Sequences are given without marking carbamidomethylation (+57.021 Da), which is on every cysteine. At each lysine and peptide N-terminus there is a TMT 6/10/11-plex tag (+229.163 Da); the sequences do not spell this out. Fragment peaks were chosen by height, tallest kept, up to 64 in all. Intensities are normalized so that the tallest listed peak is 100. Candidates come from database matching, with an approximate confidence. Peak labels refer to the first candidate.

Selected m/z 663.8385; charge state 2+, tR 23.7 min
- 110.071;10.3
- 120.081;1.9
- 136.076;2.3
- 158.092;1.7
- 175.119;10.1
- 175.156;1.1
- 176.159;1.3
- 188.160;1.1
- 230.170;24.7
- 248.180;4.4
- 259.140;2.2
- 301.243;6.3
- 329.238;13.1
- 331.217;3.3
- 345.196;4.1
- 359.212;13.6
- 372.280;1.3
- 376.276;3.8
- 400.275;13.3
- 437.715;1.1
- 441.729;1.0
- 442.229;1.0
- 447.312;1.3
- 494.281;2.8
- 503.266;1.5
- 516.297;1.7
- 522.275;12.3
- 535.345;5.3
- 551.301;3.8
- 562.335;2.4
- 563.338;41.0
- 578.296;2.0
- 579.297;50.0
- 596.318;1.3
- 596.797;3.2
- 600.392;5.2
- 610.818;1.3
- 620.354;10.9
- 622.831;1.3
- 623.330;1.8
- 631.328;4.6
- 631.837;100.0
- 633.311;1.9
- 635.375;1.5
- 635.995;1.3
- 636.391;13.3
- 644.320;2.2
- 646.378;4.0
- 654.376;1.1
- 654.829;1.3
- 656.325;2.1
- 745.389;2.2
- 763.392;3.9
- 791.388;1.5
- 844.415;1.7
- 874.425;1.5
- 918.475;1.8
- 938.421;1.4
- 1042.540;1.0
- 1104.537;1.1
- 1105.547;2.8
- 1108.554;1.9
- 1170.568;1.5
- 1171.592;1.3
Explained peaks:
120.081,F immonium
158.092,y1-17
175.119,y1
230.170,cleaved tag
259.140,y2-17
345.196,b1
631.837,precursor-64(2+)
644.320,b5
654.829,precursor-18(2+)
763.392,a6
791.388,b6
874.425,b7-64
918.475,y9-64
938.421,b7
Sequence: DGGANFM(+15.99)LTR
Conf.: 90%
Molecular formula: C53[13C]4H92N15[15N]O18S
Calculated mass: 1325.6601 Da
Precursor error: +1.8 ppm
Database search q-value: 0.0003
From protein: Ornithine carbamoyltransferase (argF, A0ABX6NEA0)
Species: Oceanidesulfovibrio marinus
Order taken from the database: G2-N5, L8-T9

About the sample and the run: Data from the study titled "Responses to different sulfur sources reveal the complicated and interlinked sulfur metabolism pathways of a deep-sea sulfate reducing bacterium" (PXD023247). This sample is of Oceanidesulfovibrio marinus origin. Sample details: run type: fraction series; strain: CS1; material: cells. Digestion: trypsin. Fragmentation was carried out by HCD, with Q Exactive Plus as the instrument.